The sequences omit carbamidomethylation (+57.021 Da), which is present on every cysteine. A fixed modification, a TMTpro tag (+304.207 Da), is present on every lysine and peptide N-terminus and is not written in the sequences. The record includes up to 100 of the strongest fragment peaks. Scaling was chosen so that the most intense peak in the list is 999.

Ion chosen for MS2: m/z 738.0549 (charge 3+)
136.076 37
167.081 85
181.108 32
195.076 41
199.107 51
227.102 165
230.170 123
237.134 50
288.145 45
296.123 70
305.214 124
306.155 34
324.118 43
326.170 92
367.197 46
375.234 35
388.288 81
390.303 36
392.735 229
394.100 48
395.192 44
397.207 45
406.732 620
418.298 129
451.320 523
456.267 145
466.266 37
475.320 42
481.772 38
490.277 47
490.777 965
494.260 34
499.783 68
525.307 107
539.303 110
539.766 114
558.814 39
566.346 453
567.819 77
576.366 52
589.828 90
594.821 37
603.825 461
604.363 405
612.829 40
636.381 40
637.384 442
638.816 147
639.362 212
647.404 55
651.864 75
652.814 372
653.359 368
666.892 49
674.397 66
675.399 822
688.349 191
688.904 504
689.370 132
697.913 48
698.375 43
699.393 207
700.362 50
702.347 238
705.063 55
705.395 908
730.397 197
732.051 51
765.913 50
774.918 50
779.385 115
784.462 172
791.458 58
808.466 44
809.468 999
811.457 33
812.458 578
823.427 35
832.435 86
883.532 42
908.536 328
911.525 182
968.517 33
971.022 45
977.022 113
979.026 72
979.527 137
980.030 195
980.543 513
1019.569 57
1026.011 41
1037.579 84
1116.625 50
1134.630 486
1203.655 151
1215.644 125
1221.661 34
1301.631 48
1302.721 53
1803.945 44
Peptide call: LGEAHVS[+79.9663]PEVATADK
How sure: high, 99%
Mods: phosphorylation on S7 | Chemical formula: C81[13C]14H157N20[15N]4O33P | Error: -0.2 ppm | Intensity explained: 73% | Observed mass: 2211.143 Da | Termini: one end was not made by the enzyme | Order taken from the database: A11-T12
Peak annotations:
| m/z | ion |
|---|---|
| 199.107 | int PE-CO |
| 227.102 | int PE |
| 237.134 | int HV |
| 305.214 | intact tag |
| 326.170 | int PEV |
| 390.303 | a1 |
| 394.100 | int S[+79.9663]PE |
| 397.207 | int PEVA |
| 406.732 | b5++ |
| 418.298 | b1 |
| 451.320 | y1 |
| 456.267 | b6++ |
| 475.320 | b2 |
| 490.777 | b7-H3PO4++ |
| 539.303 | b8-H3PO4++ |
| 539.766 | b7++ |
| 558.814 | y8-H2O++ |
| 566.346 | y2 |
| 567.819 | y8++ |
| 576.366 | a3 |
| 603.825 | b9-H3PO4++ |
| 604.363 | b3 |
| 637.384 | y3 |
| 647.404 | a4 |
| 651.864 | y10-H3PO4++ |
| 652.814 | b9++ |
| 653.359 | b10-H3PO4++ |
| 675.399 | b4 |
| 702.347 | b10++ |
| 705.395 | prec-H3PO4+++ |
| 732.051 | prec-H2O+++ |
| 774.918 | b13-H3PO4++ |
| 779.385 | b12-H2O++ |
| 784.462 | a5 |
| 791.458 | y5-H2O |
| 809.468 | y5 |
| 812.458 | b5 |
| 832.435 | b14-H3PO4++ |
| 883.532 | a6 |
| 908.536 | y6 |
| 911.525 | b6 |
| 980.543 | b7-H3PO4 |
| 1019.569 | y7-H2O |
| 1037.579 | y7 |
| 1116.625 | y8-H2O |
| 1134.630 | y8 |
| 1203.655 | y9-H3PO4 |
| 1301.631 | y9 |
| 1302.721 | y10-H3PO4 |

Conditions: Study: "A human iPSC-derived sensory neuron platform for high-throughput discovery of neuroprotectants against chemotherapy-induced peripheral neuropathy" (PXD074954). Material from Homo sapiens was analysed. Recorded for this sample: run type: fraction series; extract: Fe-NTA phosphopeptide enrichment; fraction: 4. The digesting enzyme was trypsin. Mass spectrometer Orbitrap Ascend, fragmentation HCD.